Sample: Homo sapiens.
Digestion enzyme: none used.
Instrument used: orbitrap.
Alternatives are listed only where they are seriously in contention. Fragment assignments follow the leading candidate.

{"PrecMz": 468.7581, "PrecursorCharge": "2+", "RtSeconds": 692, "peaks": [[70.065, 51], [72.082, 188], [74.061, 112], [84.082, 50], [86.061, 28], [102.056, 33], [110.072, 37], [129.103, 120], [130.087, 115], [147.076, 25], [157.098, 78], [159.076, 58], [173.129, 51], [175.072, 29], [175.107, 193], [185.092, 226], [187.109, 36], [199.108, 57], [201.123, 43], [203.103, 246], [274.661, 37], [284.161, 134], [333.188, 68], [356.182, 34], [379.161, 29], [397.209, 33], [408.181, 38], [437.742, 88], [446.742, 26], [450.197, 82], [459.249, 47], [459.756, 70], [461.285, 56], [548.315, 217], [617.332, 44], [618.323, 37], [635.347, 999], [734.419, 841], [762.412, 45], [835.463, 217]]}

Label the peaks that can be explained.
72.082 (Imm-V), 74.061 (a1+), 84.082 (Imm-K-NH3), 147.076 (int. SS-CO), 159.076 (int. TG), 173.129 (int. TV-CO), 175.072 (int. SS), 175.107 (a2+), 185.092 (b2-H2O+), 187.109 (int. VS), 201.123 (int. TV), 203.103 (b2+), 274.661 (y5++), 284.161 (b3-H2O+), 333.188 (y3+), 459.756 (parent-H2O++), 461.285 (y4+), 548.315 (y5+), 617.332 (y6-H2O+), 618.323 (y6-NH3+), 635.347 (y6+), 734.419 (y7+), 835.463 (y8+)

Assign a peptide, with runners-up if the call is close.
TTVSSKTGR, 0.99

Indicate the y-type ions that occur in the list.
y3, y4, y5, y6, y7 and y8.

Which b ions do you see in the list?
b2.

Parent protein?
Bromodomain adjacent to zinc finger domain protein 1A (BAZ1A, Q9NRL2), residues 1305 to 1313.